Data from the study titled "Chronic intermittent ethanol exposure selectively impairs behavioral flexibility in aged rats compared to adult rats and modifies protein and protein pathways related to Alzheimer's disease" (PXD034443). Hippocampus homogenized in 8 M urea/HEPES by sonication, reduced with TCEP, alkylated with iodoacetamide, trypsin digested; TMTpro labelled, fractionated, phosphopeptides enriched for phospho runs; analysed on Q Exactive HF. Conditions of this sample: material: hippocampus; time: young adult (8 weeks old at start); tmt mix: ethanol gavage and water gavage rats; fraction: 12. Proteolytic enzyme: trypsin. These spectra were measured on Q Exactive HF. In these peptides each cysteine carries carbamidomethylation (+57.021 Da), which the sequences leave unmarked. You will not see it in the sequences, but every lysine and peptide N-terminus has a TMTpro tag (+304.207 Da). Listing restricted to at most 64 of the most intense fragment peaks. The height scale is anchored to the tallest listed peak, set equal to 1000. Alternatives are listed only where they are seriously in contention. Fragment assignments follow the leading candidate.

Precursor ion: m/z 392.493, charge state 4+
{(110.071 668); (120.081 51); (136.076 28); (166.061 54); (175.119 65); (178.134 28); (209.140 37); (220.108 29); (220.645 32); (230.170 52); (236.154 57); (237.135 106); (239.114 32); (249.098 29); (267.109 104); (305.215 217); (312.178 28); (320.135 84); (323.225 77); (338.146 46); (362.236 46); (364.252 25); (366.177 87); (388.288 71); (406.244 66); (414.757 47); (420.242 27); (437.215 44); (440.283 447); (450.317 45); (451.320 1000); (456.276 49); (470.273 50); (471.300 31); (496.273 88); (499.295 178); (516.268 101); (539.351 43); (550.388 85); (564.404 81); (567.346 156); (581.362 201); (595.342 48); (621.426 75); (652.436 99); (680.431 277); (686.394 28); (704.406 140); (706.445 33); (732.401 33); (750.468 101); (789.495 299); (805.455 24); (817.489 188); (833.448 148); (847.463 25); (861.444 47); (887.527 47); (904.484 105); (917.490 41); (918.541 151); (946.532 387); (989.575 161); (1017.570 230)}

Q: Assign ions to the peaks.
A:
451.320: y1 +K
550.388: y2 +V
621.426: y3 +A
750.468: y4 +E
887.527: y5 +H
581.362: b2 +LY
680.431: b3 +V
817.489: b4 +H
946.532: b5 +E
1017.570: b6 +A
652.436: a3
789.495: a4
918.541: a5
989.575: a6
209.140: int. VH-CO
237.135: int. VH
239.114: int. HE-CO
249.098: int. HE-H2O
267.109: int. HE
320.135: int. HEA-H2O
338.146: int. HEA
366.177: int. VHE
437.215: int. VHEA
110.071: immonium H
136.076: immonium Y
305.215: intact tag

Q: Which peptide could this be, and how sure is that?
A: LYVHEAVK (prob. 0.99)

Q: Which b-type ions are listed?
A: b2, b3, b4, b5 and b6.